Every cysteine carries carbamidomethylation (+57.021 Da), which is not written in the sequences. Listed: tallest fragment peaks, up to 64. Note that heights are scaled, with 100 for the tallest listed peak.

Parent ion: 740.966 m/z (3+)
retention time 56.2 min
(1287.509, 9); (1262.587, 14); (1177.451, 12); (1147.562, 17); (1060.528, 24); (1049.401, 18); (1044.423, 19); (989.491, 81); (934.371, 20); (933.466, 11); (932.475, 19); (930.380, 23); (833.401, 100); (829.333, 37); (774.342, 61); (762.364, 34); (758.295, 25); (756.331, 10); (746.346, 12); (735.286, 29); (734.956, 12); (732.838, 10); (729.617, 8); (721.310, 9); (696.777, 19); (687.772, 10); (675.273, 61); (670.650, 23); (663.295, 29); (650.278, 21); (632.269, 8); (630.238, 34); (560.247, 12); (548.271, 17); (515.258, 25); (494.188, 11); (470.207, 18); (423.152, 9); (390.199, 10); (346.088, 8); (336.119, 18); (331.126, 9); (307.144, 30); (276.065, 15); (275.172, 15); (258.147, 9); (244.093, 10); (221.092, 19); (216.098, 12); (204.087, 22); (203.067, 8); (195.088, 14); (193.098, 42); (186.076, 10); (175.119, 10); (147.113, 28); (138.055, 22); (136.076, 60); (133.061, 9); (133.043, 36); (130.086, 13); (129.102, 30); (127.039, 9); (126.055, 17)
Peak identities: 147.113 [y1+ +K] | 307.144 [y2+ +C] | 470.207 [y3+ +Y] | 630.238 [y4+ +C] | 758.295 [y5+ +Q] | 829.333 [y6+ +A] | 930.380 [y7+ +T] | 1044.423 [y8+ +N] | 1287.509 [y10+ +DQ] | 195.088 [b2+ +HG] | 560.247 [b5+ +TTY] | 675.273 [b6+ +D] | 774.342 [b7+ +V] | 934.371 [b8+ +C] | 1049.401 [b9+ +D] | 1177.451 [b10+ +Q] | 696.777 [b12++ +NT] | 129.102 [y1-H2O+] | 130.086 [y1-NH3+] | 756.331 [b7-H2O+] | 687.772 [b12-H2O++] | 746.346 [a7+] | 734.956 [precursor-H2O+++] | 735.286 [precursor-NH3+++] | 216.098 [internal-NT] | 244.093 [internal-DQ] | 276.065 [internal-CD] | 133.043 [imm. C(cam)] | 136.076 [imm. Y]
Suggested sequence: HGTTYDVCDQNTAQCYCK (very high)
PTMs: only the fixed ones; Chemical formula: C89H133N27O34S3; Explained intensity: 49%; Bond coverage: 14 of 17; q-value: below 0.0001; Protein match: Laminin subunit alpha (A0A8R2LYW9); Protein positions: 1518-1535; Observed mass: 2219.876 Da; Order not fixed by the main ion series: H1-G2, T3-Y5
Likely also present: GYDSAGVAVDSADQK [z=2] - 221.092 [b2+] | 275.172 [y2+] | 336.119 [b3+] | 390.199 [y3+] | 423.152 [b4+] | 494.188 [b5+] | 548.271 [y5+] | 650.278 [b7+] | 663.295 [y6+] | 721.310 [b8+] | 762.364 [y7+] | 833.401 [y8+] | 989.491 [y10+] | 1060.528 [y11+] | 1147.562 [y12+] | 1262.587 [y13+]

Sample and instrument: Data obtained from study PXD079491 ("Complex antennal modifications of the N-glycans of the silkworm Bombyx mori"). The sample derives from Bombyx mori. Experimental condition: extract: HILIC glycopeptide enrichment, trypsin in-solution digest. The protease here was trypsin. The peptide ions were fragmented by HCD; the mass spectrometer was Q Exactive HF.